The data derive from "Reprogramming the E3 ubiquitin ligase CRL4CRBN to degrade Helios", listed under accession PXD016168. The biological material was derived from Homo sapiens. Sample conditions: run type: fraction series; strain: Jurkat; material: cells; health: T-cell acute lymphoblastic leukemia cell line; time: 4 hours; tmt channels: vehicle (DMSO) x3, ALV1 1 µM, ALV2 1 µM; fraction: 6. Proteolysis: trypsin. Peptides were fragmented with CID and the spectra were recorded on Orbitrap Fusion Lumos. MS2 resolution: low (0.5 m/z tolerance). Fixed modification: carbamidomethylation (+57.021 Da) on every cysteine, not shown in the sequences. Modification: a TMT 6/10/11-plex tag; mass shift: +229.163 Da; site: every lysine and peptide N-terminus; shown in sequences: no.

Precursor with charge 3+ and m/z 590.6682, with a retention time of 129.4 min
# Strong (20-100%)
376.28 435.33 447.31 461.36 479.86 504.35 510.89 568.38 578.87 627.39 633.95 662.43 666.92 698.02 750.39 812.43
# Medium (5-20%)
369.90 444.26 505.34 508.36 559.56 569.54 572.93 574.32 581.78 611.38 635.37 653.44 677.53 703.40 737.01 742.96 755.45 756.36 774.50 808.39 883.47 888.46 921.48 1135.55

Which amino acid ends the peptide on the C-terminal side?
K = lysine.

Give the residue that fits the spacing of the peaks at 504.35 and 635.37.
The residue mass of methionine (M) is 131.04, which matches the gap of 131.02.

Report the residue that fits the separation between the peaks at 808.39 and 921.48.
Measured gap 113.09 versus residue mass 113.08: a match to leucine or isoleucine (L/I).

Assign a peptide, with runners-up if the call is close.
{"TFTTQLVDMGAK": 0.99}

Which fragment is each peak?
662.43 is b10 2+, 698.02 is b11 2+, 510.89 is b7 2+, 376.28 is y1, 504.35 is y3, 568.38 is b8 2+, 633.95 is b9 2+, 461.36 is b6 2+, 447.31 is y2, 750.39 is y5, 635.37 is y4, 1135.55 is b8, 808.39 is b5, 559.56 is b8-H2O 2+, 653.44 is b10-H2O 2+, 921.48 is b6, 505.34 is y3 13C

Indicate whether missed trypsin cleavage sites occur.
None.

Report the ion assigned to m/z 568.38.
The peak at m/z 568.38 comes from b8 2+, that is, the first 8 residues (TFTTQLVD), charge 2+.

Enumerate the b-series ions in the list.
b5, b6, b7, b8, b9, b10 and b11.